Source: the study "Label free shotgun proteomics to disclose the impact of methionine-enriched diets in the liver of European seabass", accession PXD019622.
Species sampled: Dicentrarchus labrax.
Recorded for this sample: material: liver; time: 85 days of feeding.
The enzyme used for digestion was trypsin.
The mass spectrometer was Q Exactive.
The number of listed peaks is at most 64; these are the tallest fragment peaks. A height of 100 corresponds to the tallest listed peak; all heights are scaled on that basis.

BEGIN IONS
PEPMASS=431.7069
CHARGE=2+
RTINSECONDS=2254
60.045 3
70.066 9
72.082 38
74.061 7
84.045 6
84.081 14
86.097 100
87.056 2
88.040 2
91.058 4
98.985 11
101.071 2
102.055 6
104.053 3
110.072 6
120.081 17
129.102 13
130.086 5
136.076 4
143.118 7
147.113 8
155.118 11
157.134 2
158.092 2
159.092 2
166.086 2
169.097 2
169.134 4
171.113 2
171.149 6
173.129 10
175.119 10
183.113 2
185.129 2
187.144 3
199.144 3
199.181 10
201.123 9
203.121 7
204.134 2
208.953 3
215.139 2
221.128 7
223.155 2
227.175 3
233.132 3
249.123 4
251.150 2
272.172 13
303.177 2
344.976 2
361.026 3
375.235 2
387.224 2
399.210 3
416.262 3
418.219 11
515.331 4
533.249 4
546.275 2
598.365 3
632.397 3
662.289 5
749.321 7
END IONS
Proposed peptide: LSEDGWR
How sure: almost certain
Modified residues: none; Chemical formula: C37H55N11O13; Precursor mass error: +1.4 ppm; Intensity explained: 39%; Bonds covered: 5 of 6; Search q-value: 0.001; From protein: Alpha-galactosidase (LOC127367896, A0A8C4EKG7); Protein's organism: Dicentrarchus labrax; Measured neutral mass: 861.399 Da
Annotated peaks:
60.045	immonium S
84.045	immonium E-H2O
86.097	immonium L/I
88.040	immonium D
102.055	immonium E
158.092	y1-NH3
159.092	immonium W
173.129	a2
175.119	y1
183.113	b2-H2O
201.123	b2
418.219	y3
533.249	y4
662.289	y5
749.321	y6